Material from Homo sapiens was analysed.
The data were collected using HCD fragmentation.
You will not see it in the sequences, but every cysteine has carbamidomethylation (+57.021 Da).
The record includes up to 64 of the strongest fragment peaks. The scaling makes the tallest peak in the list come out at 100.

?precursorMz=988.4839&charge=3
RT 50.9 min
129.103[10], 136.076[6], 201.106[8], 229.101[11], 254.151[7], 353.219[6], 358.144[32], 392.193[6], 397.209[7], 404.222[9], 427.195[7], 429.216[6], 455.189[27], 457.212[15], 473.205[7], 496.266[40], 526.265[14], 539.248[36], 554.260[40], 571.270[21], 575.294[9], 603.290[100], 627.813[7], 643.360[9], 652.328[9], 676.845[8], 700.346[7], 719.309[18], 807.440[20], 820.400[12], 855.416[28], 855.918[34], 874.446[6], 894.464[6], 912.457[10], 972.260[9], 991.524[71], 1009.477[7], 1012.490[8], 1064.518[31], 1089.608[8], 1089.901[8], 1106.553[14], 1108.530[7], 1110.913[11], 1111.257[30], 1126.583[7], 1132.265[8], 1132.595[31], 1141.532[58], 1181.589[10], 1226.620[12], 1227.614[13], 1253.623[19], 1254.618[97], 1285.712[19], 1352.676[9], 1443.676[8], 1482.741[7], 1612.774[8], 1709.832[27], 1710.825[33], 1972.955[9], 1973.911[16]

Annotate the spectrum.
- 397.209: y3
- 807.440: y7
- 404.222: y7++
- 894.464: y8
- 991.524: y9
- 496.266: y9++
- 1106.553: y10
- 1253.623: y11
- 676.845: y12++
- 1612.774: y14
- 1709.832: y15
- 855.416: y15++
- 603.290: b5
- 700.346: b6
- 1012.490: b9
- 1141.532: b10
- 571.270: b10++
- 1254.618: b11
- 627.813: b11++
- 1710.825: b15
- 855.918: b15++
- 129.103: y1-H2O
- 254.151: y4-H2O++
- 575.294: a5
- 1226.620: a11
- 201.106: internal PM-CO
- 229.101: internal PM
- 358.144: internal PME
- 457.212: internal PMEV
- 539.248: internal PPSQE
- 652.328: internal PPSQEI
- 719.309: internal PMEVFD
- 136.076: Imm-Y
- 1227.614: a11 iso1

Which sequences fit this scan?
{"[Acetyl]-SRGPYPPSQEIPMEVFDPSPQGKYSK": "99%"}

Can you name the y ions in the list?
y3, y7, y8, y9, y10, y11, y12, y14 and y15.

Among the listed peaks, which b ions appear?
b5, b6, b9, b10, b11 and b15.

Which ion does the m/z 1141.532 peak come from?
For m/z 1141.532, the assignment is b10: the first 10 residues (SRGPYPPSQE), charge 1+.

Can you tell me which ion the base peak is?
m/z: 603.290 | Ion: b5 | Description: the first 5 residues (SRGPY), charge 1+